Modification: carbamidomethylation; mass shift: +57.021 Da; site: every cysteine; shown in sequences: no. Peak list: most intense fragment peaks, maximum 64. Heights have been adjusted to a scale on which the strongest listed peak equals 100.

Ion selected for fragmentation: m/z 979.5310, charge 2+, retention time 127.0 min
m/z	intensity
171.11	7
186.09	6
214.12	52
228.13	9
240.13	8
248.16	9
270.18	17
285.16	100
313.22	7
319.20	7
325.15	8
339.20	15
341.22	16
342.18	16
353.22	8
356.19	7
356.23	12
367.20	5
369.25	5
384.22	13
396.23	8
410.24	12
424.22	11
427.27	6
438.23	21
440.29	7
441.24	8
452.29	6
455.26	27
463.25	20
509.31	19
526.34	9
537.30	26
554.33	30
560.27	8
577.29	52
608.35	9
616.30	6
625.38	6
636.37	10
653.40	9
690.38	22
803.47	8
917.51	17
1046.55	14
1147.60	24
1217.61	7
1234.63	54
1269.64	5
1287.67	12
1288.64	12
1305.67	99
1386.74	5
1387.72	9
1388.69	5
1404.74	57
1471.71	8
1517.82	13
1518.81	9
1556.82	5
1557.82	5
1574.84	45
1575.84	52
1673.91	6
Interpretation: VNAVGLVASTENLINGSATK
ID confidence: almost certain
Formula: C83H144N24O30; Theoretical neutral mass: 1957.0480 Da; Precursor mass error: -0.3 ppm; Matched intensity: 82%; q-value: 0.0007; Taxon: Bdellovibrio bacteriovorus; Measured neutral mass: 1957.047 Da; Stretches of unproven order: V1-N2, G16-S17, T19-K20
What each peak is:
- b(3), 285.16
- y(13), 1305.67
- y(14), 1404.74
- y(12), 1234.63
- b(2), 214.12
- y(16)+i, 1575.84
- y(6), 577.29
- y(16), 1574.84
- b(6), 554.33
- NLIN internal, 455.26
- b(6)-NH3, 537.30
- y(11), 1147.60
- y(7), 690.38
- y(5), 463.25
- y(9), 917.51
- VGL internal, 270.18
- NLI internal, 341.22
- NAVG internal, 342.18
- y(10), 1046.55
- b(4), 384.22
- y(15), 1517.82
- y(13)-NH3, 1288.64
- a(4), 356.23
- b(5)-NH3, 424.22
- b(7)-NH3, 636.37
- NL internal, 228.13
- b(7), 653.40
- y(14)-NH3, 1387.72
- y(2), 248.16
- y(8), 803.47
- b(5), 441.24
- y(6)-NH3, 560.27
- y(12)-NH3, 1217.61
- y(3), 319.20
- AV internal, 171.11
- NA internal, 186.09
- y(17), 1673.91
- y(14)-H2O, 1386.74
- b(4)-NH3, 367.20
- y(16)-NH3, 1557.82
- VGLV internal, 369.25
- y(16)-H2O, 1556.82

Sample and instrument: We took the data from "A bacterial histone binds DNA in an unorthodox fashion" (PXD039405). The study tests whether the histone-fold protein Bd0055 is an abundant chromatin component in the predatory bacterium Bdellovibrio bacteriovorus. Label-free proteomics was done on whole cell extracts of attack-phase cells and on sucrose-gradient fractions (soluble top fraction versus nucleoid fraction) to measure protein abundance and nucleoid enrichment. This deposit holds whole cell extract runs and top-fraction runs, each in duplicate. Sample details: organism: Bdellovibrio bacteriovorus; material: cells; extract: whole cell extract; method: Q Exactive, HCD, 120 min gradient. Digestion protease: trypsin. Method used for fragmentation: HCD.